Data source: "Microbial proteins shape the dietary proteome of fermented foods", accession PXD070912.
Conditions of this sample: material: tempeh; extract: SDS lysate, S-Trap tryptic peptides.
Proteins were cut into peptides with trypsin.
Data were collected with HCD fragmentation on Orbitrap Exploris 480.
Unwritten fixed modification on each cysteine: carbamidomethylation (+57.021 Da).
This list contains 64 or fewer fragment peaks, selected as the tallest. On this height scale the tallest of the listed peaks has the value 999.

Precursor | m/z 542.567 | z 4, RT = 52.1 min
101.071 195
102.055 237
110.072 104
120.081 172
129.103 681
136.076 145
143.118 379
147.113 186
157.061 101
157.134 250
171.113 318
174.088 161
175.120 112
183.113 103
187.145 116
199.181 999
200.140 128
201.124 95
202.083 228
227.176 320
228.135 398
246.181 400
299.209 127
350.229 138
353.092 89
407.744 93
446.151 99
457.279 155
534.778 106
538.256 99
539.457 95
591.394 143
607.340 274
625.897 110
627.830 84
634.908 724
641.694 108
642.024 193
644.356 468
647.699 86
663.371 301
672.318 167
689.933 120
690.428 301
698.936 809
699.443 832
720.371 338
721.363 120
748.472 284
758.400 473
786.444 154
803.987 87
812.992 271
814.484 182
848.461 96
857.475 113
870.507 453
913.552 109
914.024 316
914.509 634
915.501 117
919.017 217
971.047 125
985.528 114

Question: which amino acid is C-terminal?
K (lysine).

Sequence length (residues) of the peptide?
Residues: 19.

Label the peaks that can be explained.
101.071: imm. Q, 102.055: imm. E, 129.103: y1-H2O+, 147.113: y1+, 199.181: a2+, 227.176: b2+, 246.181: y2+, 446.151: internal NSDE, 591.394: y10++, 625.897: y11-H2O++, 634.908: y11++, 647.699: y17+++, 672.318: b6+, 689.933: y12-H2O++, 690.428: y12-NH3++, 698.936: y12++, 699.443: y12++ isotope, 748.472: y13++, 803.987: y14-H2O++, 812.992: y14++, 870.507: y15++, 914.024: y16++, 971.047: y17++

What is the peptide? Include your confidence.
IINSDEVQSVVRPIKKDVK (99%)